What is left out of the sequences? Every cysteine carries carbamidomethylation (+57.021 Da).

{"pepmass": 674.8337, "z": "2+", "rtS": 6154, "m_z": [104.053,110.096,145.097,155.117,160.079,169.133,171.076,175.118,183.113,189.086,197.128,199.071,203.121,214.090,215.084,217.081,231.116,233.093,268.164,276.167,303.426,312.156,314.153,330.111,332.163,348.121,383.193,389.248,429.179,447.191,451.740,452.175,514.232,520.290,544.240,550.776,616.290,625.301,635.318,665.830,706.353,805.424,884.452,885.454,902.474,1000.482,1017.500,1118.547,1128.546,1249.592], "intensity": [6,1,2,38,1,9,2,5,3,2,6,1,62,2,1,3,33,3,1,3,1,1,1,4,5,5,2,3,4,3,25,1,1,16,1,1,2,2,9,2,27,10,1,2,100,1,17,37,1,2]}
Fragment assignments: 175.118: y1 +R, 276.167: y2 +T, 389.248: y3 +L, 520.290: y4 +M, 635.318: y5 +D, 706.353: y6 +A, 805.424: y7 +V, 902.474: y8 +P, 451.740: y8^2, 1017.500: y9 +D, 1118.547: y10 +T, 1249.592: y11 +M, 625.301: y11^2, 231.116: b2 +VM, 332.163: b3 +T, 447.191: b4 +D, 544.240: b5 +P, 885.454: y8-NH3, 1000.482: y9-NH3, 550.776: y10-H2O^2, 616.290: y11-H2O^2, 314.153: b3-H2O, 429.179: b4-H2O, 203.121: a2, 665.830: parent-H2O^2, 169.133: PV-CO internal, 189.086: TD-CO internal, 197.128: PV internal, 199.071: TD-H2O internal, 215.084: MT-H2O internal, 217.081: TD internal, 233.093: MT internal, 268.164: PVA internal, 312.156: DPV internal, 330.111: MTD-H2O internal, 348.121: MTD internal, 383.193: DPVA internal, 514.232: PVADM internal, 104.053: Imm-M
Possible sequences:
  VMTDPVADMLTR | 99%
PTMs: none | Theoretical neutral mass: 1347.6527 Da | Explained intensity: 89% | Taxon: Bacillus atrophaeus

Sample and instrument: Species sampled: Bacillus atrophaeus ATCC 9372. Conditions of this sample: strain: ATCC 9372; material: spores; extract: SDS-PAGE single band, trypsin digest. The digest was prepared with trypsin. The instrument used was Q Exactive HF.